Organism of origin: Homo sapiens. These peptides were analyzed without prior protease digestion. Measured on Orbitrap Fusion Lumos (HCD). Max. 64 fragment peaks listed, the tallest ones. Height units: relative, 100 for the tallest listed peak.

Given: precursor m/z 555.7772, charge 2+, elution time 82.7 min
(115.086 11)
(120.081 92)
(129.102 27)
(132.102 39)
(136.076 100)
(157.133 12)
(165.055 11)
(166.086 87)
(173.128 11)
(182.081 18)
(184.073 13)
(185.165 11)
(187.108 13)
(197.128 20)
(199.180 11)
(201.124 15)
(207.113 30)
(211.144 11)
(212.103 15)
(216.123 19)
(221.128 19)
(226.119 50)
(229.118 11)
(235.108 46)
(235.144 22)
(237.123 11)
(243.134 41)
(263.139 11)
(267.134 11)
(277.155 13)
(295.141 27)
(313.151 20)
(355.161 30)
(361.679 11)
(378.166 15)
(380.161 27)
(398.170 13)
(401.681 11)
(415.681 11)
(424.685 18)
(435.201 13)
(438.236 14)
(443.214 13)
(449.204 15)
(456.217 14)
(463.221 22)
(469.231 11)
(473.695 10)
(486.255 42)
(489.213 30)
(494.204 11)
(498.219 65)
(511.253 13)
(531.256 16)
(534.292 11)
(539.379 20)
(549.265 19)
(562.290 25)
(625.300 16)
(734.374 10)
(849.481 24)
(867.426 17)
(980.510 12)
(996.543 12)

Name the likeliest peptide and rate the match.
#1 FSYLNPQEL (confident)

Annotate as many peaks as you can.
{"136.08": "immonium Y", "120.08": "immonium F", "235.11": "b2", "486.26": "y4", "243.13": "y2-H2O", "132.10": "y1", "355.16": "int(PQE)", "207.11": "a2", "380.16": "b3-H2O", "625.30": "b5", "511.25": "b4", "398.17": "b3", "469.23": "y4-NH3"}

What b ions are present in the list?
b2, b3, b4 and b5.

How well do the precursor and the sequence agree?
m/z (calc) = 555.7769; error = +0.5 ppm.

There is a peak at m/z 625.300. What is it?
For m/z 625.300, the assignment is b5: the first 5 residues (FSYLN), charge 1+.

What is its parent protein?
F-box/LRR-repeat protein 5 (FBXL5, Q9UKA1), residues 217 to 225.